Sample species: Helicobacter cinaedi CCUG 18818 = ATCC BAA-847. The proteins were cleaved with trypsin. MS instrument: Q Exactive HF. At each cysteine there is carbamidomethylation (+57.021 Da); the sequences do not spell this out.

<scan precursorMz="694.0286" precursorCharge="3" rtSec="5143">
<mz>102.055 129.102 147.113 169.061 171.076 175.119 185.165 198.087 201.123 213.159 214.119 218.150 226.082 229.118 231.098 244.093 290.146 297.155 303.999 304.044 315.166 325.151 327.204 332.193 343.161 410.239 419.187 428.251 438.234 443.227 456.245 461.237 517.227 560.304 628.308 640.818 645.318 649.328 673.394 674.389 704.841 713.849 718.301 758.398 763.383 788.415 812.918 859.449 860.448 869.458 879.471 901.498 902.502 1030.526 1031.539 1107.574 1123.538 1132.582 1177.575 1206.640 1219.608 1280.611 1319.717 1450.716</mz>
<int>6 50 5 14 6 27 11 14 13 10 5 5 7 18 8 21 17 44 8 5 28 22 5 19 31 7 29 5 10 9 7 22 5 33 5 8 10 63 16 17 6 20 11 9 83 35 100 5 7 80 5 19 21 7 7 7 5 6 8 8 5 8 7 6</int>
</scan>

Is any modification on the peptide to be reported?
No modification to report.

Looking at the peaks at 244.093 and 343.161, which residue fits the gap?
The two peaks differ by 99.068; this matches valine (V), residue mass 99.068.

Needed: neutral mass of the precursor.
Using (m/z − 1.00728) × 3, the mass is 2079.064 Da.

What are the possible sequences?
EGGVIVVEPNLVRPSDEDR
Match probability: 99%
Other candidates: none

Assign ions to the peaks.
175.12 = y_1 | 290.15 = y_2 | 419.19 = y_3 | 718.30 = y_6 | 649.33 = y_11^2 | 713.85 = y_12^2 | 763.38 = y_13^2 | 812.92 = y_14^2 | 869.46 = y_15^2 | 244.09 = b_3 | 343.16 = b_4 | 456.25 = b_5 | 1280.61 = y_11-NH3 | 640.82 = y_11-NH3^2 | 704.84 = y_12-H2O^2 | 860.45 = y_15-H2O^2 | 169.06 = b_2-H2O | 226.08 = b_3-H2O | 325.15 = b_4-H2O | 438.23 = b_5-H2O | 102.06 = a_1 | 315.17 = a_4 | 428.25 = a_5 | 185.17 = int VI-CO | 201.12 = int VE-CO | 213.16 = int VI | 214.12 = int GGV | 229.12 = int VE | 327.20 = int NLV

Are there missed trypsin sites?
Count: 0.